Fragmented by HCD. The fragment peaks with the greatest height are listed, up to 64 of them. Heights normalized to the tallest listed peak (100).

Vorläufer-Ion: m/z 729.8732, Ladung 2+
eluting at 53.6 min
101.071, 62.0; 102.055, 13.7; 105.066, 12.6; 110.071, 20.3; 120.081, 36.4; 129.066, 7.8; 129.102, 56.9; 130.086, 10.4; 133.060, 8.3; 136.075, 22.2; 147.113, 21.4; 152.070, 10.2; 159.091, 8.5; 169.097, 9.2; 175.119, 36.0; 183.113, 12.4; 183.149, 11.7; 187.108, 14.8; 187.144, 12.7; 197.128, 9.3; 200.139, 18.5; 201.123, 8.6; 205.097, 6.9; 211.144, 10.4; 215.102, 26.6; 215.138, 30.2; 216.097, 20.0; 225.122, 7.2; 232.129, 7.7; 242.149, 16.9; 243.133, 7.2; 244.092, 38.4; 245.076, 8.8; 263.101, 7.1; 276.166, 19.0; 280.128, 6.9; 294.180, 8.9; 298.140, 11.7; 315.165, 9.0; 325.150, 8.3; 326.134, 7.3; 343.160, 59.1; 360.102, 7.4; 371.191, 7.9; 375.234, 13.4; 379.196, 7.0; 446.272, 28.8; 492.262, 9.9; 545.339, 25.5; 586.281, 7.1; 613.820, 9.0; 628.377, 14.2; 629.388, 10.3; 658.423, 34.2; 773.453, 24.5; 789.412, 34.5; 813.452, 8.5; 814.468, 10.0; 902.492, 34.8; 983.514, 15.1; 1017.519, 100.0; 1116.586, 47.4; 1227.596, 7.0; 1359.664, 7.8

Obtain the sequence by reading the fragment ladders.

Precursor m/z 729.8732 at 2+ works out to 1457.732 Da neutral mass.

Reading from the C-terminal end, the y series starts at water plus a proton (19.018):
y1 175.119: +156.101 = R
y2 276.166: +101.047 = T
y3 375.234: +99.068 = V
y4 446.272: +71.038 = A
y5 545.339: +99.067 = V
y6 658.423: +113.084 = L/I
y7 773.453: +115.030 = D
y8 902.492: +129.039 = E
y9 1017.519: +115.027 = D
y10 1116.586: +99.067 = V
y12 1359.664: +243.078 = a gap, perhaps D + Q, or E + N
How far from the last y ion to MH+? 99.08 = V

Series: b; read from: N-terminus; start: a proton (1.007):
b2 215.102: +214.095 = a gap, perhaps D + V
b3 343.160: +128.058 = Q

Joining the ladders at b 215.102 and y 1359.664: 115.02 = D

This spectrum was matched to VDQVDEDIVAVTR, which has a computed mass of 1457.736 Da. Caveat: nothing in these steps tells L from I.

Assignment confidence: 0.99
Marked peaks: y9 1017.52, imm Q 101.07, b3 343.16, y10 1116.59, DQ internal 244.09, y1 175.12, y8 902.49, y6 658.42, y4 446.27, b2 215.10, y5 545.34, y7 773.45, DQ-CO internal 216.10, y2 276.17, a2 187.11, imm E 102.06, y3 375.23, VT-H2O internal 183.11, y11-H2O++ 613.82, a3 315.17, DE internal 245.08, VT internal 201.12, b3-H2O 325.15, y12 1359.66, DED internal 360.10, b3-NH3 326.13